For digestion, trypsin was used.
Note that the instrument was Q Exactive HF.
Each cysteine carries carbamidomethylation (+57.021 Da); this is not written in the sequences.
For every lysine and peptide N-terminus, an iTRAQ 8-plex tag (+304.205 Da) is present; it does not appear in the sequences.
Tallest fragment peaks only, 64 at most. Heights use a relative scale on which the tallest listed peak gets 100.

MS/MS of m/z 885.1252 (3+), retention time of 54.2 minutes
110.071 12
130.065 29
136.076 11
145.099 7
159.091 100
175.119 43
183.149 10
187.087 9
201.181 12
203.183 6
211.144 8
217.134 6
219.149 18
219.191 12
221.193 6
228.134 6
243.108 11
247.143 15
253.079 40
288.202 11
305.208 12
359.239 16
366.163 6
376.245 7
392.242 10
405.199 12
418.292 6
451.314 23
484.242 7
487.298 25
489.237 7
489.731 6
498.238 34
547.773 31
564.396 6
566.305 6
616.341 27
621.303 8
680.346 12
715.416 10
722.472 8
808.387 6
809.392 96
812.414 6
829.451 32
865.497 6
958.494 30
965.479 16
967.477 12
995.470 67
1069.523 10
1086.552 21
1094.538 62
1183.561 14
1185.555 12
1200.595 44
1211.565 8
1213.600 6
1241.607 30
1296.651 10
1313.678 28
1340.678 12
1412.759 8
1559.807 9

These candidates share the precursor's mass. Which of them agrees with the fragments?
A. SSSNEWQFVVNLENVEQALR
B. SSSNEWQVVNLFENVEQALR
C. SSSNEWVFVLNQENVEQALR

Selected: C, SSSNEWVFVLNQENVEQALR. Totals of matched b and y ions: 13 for A, 13 for B and 21 for C.

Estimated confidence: 0.99
Assignments:
mz,ion
159.091,imm W
175.119,y1
219.149,VF-28 internal
228.134,LN internal
243.108,NQ internal
247.143,VF internal
288.202,y2
359.239,y3
392.242,b1
487.298,y4
566.305,b3
616.341,y5
680.346,b4
715.416,y6
809.392,b5
829.451,y7
958.494,y8
967.477,a6
995.470,b6
1069.523,y9-17
1086.552,y9
1094.538,b7
1183.561,y10-17
1200.595,y10
1241.607,b8
1296.651,y11-17
1313.678,y11
1340.678,b9
1412.759,y12
1559.807,y13